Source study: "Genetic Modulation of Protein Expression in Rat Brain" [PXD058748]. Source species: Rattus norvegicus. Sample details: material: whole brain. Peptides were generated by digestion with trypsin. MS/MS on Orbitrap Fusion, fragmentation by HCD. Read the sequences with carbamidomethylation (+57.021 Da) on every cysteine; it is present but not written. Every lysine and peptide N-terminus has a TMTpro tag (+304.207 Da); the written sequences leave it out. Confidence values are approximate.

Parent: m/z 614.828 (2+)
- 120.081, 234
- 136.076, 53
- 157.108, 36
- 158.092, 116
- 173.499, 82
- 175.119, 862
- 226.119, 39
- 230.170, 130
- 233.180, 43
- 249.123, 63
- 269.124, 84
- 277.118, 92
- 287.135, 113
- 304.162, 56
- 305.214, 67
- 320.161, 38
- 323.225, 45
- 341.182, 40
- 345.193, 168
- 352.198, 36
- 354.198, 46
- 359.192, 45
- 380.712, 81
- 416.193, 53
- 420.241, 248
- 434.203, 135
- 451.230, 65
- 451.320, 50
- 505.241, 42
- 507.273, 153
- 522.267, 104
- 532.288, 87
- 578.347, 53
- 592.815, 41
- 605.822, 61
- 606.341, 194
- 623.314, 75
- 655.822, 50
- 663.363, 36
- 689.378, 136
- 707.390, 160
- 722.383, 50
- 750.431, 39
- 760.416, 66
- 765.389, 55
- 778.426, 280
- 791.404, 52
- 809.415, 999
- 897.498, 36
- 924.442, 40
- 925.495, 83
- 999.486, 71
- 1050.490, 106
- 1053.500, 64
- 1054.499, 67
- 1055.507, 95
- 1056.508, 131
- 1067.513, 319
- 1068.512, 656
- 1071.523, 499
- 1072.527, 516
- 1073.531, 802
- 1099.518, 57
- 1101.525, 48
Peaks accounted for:
175.119 → y1 +R
304.162 → y2 +E
451.230 → y3 +F
522.267 → y4 +A
623.314 → y5 +T
722.383 → y6 +V
809.415 → y7 +S
420.241 → b1 +D
507.273 → b2 +S
606.341 → b3 +V
707.390 → b4 +T
778.426 → b5 +A
925.495 → b6 +F
157.108 → y1-H2O
158.092 → y1-NH3
287.135 → y2-NH3
434.203 → y3-NH3
505.241 → y4-NH3
791.404 → y7-H2O
689.378 → b4-H2O
760.416 → b5-H2O
578.347 → a3
750.431 → a5
897.498 → a6
605.822 → prec-H2O^2
249.123 → int FE-CO
277.118 → int FE
320.161 → int TAF
359.192 → int SVTA
120.081 → immonium F
305.214 → intact tag
Match: DSVTAFER - almost certain, 99%
Cleavages seen: 7 of 7
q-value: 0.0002